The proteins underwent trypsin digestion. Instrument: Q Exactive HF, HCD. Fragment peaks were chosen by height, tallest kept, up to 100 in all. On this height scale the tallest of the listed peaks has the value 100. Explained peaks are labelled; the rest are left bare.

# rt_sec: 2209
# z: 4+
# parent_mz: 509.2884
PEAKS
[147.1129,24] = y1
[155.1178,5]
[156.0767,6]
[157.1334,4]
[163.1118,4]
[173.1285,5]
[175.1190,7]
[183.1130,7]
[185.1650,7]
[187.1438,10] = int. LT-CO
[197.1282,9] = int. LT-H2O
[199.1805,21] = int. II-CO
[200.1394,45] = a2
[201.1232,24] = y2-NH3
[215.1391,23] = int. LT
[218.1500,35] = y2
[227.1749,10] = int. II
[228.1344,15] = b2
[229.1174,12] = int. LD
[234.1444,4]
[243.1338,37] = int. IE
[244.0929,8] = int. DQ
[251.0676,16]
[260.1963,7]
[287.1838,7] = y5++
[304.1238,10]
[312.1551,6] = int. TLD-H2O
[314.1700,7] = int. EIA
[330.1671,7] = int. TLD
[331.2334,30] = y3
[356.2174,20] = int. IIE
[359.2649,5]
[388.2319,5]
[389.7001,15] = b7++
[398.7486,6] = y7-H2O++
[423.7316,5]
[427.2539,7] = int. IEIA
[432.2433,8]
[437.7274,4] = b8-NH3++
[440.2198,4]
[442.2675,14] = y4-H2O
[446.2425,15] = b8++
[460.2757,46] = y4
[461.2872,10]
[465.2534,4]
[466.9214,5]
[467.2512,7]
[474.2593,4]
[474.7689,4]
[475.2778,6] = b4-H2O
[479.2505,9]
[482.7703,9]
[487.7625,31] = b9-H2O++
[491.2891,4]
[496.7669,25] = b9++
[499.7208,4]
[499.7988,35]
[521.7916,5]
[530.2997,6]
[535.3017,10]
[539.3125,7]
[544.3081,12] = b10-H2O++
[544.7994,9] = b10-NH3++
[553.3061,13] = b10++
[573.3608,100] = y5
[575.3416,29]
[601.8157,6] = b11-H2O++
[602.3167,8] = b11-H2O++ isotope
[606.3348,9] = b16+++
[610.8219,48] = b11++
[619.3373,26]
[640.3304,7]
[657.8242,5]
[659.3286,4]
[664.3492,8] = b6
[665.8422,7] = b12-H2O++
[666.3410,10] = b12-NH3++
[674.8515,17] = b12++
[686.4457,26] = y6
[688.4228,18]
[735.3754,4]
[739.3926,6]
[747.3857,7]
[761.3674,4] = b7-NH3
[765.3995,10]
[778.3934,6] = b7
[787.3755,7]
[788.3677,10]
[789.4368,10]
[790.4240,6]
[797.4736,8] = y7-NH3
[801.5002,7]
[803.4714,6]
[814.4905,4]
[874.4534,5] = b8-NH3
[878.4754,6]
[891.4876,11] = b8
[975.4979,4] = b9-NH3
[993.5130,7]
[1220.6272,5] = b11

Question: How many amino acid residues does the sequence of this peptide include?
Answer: The peptide is 18 residues long.

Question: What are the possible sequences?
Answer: NIKHNGNLTLDQIIEIAK
Certainty: confident